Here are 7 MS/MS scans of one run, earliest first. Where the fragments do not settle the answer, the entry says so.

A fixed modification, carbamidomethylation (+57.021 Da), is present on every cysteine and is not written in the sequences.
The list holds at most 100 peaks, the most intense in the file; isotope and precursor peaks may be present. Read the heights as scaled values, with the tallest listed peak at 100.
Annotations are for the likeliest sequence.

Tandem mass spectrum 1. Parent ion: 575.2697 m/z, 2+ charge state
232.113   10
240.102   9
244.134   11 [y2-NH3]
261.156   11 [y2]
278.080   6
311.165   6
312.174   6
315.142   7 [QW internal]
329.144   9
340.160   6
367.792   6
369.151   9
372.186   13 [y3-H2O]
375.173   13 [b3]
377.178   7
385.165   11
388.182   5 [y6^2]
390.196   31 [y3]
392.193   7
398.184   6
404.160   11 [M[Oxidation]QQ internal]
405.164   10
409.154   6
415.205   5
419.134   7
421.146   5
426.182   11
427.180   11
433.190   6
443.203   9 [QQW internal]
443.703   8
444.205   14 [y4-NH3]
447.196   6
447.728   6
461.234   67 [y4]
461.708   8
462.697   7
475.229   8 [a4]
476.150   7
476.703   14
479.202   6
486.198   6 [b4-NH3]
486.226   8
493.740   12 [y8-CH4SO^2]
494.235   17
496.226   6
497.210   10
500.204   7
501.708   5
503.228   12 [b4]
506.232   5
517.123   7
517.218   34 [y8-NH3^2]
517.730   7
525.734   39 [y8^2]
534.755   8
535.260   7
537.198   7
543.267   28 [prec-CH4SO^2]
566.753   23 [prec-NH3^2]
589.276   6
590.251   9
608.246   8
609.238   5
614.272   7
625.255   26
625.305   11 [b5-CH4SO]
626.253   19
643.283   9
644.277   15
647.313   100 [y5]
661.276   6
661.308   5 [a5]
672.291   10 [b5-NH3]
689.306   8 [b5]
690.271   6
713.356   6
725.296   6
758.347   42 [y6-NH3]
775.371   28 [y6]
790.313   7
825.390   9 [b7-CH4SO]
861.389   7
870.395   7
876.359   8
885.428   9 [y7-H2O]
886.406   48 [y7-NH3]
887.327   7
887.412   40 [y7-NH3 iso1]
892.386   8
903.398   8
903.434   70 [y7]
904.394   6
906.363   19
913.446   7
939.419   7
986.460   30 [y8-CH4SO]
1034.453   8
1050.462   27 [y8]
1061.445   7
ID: VM[Oxidation]QQWAENK
Match probability: 99%
PTMs: oxidation on M2
Molecular formula: C49H76N14O16S
Explained intensity: 59%
Source protein: NLR family pyrin domain containing 8 (NLRP8, E1BL33)
Protein positions: 225-233
Taxon: Bos taurus
Stretches of unproven order: N8-K9

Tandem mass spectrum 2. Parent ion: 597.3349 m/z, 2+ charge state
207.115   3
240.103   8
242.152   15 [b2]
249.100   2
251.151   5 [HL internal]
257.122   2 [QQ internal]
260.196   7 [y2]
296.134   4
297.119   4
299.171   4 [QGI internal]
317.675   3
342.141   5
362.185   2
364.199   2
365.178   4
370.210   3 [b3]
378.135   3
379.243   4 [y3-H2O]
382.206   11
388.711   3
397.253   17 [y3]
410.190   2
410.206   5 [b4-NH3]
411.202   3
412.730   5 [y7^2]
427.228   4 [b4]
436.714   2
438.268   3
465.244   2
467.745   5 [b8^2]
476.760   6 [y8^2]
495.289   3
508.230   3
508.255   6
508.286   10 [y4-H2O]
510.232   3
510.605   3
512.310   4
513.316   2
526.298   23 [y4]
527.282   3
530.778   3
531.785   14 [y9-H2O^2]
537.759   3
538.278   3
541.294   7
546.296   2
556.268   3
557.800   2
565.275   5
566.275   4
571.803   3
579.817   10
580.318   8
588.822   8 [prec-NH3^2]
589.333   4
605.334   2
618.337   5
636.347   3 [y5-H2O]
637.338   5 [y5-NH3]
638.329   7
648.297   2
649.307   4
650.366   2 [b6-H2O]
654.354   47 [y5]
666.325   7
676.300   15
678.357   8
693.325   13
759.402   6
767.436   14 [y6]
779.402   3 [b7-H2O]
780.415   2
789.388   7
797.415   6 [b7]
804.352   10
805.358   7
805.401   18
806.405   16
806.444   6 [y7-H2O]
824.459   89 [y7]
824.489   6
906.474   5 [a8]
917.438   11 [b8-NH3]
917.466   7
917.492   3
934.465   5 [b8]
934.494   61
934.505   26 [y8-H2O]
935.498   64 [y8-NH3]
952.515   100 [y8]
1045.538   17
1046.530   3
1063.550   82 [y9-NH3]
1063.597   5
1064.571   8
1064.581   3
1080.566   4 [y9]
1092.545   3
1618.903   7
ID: IQQGIQEHLK
Match probability: 99%
PTMs: none
Molecular formula: C52H88N16O16
Explained intensity: 60%
Source protein: Transducin-like enhancer protein 6 (TLE6, A0AAA9ST08)
Protein positions: 45-54
Taxon: Bos taurus
Stretches of unproven order: L9-K10

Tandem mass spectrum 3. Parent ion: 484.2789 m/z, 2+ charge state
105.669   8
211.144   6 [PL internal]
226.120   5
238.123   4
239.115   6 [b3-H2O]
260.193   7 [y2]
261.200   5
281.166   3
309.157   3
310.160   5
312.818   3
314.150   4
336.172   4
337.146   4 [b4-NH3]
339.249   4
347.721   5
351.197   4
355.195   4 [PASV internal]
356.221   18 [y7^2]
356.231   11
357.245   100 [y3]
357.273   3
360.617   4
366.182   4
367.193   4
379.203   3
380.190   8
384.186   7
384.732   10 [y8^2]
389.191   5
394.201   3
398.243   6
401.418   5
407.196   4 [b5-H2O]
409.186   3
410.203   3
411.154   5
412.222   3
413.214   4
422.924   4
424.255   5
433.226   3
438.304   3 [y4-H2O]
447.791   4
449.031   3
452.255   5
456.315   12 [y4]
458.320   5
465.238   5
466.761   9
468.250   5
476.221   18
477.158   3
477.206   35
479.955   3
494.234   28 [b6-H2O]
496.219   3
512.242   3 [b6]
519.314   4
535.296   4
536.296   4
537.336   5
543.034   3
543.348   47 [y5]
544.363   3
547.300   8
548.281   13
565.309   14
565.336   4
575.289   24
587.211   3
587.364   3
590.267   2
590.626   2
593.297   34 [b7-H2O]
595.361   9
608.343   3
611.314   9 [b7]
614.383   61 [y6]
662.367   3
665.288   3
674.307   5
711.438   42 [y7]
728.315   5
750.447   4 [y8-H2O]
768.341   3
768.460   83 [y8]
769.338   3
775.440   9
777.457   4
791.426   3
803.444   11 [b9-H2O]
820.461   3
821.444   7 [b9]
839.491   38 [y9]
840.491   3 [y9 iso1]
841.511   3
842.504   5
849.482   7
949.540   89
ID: QAGPASVPLK
Match probability: 99%
PTMs: none
Molecular formula: C43H74N12O13
Explained intensity: 52%
Source protein: Protein disulfide-isomerase A3 (PDIA3, P38657)
Protein positions: 131-140
Taxon: Bos taurus
Stretches of unproven order: none

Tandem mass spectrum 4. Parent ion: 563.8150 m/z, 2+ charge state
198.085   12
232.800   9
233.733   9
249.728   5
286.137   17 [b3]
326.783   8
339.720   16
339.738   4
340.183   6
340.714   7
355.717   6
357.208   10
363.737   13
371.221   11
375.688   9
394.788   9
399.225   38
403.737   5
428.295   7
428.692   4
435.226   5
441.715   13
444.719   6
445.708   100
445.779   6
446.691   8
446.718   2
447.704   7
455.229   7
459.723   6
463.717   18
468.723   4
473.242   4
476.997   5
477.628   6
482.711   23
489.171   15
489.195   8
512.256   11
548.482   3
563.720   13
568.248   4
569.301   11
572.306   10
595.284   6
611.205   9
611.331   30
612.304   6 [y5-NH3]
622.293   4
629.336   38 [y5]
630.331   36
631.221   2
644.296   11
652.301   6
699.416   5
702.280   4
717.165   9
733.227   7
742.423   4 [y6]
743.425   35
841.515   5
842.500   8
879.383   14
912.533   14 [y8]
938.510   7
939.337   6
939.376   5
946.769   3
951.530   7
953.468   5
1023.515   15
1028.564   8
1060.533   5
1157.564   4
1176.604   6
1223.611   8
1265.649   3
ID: VDAVIPPYPR
Match probability: 90%
PTMs: none
Molecular formula: C53H83N13O14
Explained intensity: 10%
Source protein: Vitronectin (VTN, Q3ZBS7)
Protein positions: 452-461
Taxon: Bos taurus
Stretches of unproven order: V1-D2, P6-R10

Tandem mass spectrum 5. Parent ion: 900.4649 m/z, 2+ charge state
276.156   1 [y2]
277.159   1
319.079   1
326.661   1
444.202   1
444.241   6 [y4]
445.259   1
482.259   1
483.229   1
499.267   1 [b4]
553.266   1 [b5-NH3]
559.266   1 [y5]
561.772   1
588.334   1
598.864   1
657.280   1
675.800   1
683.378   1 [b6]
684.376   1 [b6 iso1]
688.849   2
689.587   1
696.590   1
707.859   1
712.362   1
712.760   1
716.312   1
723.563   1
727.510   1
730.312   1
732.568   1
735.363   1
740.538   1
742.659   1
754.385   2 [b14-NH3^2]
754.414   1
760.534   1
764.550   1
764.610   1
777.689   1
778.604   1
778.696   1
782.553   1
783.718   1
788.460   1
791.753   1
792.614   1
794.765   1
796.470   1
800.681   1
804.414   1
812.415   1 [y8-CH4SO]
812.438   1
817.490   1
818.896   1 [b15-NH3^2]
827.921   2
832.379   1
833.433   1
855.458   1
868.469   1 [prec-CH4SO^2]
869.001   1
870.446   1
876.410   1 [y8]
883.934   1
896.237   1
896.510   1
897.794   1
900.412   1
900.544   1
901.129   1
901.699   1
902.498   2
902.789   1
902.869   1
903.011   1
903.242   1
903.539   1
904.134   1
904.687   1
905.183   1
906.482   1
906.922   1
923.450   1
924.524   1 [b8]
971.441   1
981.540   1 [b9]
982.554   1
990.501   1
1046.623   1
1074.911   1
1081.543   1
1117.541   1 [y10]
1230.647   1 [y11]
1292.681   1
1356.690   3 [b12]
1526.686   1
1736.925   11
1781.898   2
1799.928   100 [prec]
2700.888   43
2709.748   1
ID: NRDLAIQLGM[Oxidation]LDPAEK
Match probability: 60%
Other possibilities: something else 40%

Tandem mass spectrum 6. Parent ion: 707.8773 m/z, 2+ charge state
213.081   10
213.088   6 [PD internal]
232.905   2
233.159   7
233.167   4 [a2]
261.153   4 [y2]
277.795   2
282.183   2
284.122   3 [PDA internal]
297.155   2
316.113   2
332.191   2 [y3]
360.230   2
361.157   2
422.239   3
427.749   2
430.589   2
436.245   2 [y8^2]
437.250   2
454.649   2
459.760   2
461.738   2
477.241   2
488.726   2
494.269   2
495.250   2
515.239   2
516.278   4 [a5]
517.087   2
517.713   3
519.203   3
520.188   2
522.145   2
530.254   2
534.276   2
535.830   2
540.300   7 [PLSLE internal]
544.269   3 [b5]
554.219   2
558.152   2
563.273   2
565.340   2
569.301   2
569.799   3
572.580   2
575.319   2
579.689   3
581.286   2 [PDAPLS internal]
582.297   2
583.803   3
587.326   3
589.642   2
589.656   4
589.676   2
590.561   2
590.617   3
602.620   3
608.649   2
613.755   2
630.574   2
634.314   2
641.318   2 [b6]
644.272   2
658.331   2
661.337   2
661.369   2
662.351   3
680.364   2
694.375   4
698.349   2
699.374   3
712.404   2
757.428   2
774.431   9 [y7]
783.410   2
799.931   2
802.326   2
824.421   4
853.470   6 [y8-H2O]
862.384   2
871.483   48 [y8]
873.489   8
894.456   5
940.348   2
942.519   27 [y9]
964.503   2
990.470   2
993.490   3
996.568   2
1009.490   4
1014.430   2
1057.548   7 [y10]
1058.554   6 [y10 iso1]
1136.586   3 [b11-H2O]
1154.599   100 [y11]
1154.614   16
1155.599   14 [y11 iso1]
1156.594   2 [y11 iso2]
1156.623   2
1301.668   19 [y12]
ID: LFPDAPLSLEANK
Match probability: 99%
PTMs: none
Molecular formula: C65H103N15O20
Explained intensity: 57%
Source protein: Interleukin enhancer binding factor 3 (ILF3, F1MMA0)
Protein positions: 588-600
Taxon: Bos taurus
Stretches of unproven order: L7-E10, N12-K13

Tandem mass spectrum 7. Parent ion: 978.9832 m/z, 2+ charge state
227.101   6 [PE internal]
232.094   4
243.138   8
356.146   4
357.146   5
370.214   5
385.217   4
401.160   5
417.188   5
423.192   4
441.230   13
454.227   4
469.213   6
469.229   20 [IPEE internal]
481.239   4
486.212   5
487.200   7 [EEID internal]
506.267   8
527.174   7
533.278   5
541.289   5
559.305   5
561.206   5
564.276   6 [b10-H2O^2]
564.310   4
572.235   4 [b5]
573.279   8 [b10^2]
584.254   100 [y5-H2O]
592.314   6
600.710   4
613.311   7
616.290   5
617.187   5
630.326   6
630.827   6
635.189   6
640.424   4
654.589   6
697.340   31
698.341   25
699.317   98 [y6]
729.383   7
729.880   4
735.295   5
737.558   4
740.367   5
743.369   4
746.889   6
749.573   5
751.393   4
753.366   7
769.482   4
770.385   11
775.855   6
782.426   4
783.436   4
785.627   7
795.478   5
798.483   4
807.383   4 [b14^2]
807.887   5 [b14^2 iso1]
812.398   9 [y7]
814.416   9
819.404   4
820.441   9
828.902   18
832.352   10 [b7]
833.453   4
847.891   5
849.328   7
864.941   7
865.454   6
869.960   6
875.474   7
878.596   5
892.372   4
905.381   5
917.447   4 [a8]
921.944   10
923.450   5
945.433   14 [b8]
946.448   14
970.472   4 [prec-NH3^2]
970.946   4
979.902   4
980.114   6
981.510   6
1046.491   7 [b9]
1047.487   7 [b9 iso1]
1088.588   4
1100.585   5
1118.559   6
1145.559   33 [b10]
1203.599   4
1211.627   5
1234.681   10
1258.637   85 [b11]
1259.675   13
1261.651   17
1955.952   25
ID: RGNEDIM[Oxidation]ITVIPEEIDP
Match probability: 90%
PTMs: oxidation on M7
Molecular formula: C83H137N21O31S
Explained intensity: 44%
Source protein: Serine protease HTRA1 (HTRA1, F1N152)
Protein positions: 471-487
Taxon: Bos taurus
Stretches of unproven order: R1-D5, I6-M7, P12-E14, I15-P17

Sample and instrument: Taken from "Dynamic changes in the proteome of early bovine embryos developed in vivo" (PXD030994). The sample derives from Bos taurus. Protein cleavage by trypsin. The experiment used timsTOF Pro as its mass spectrometer.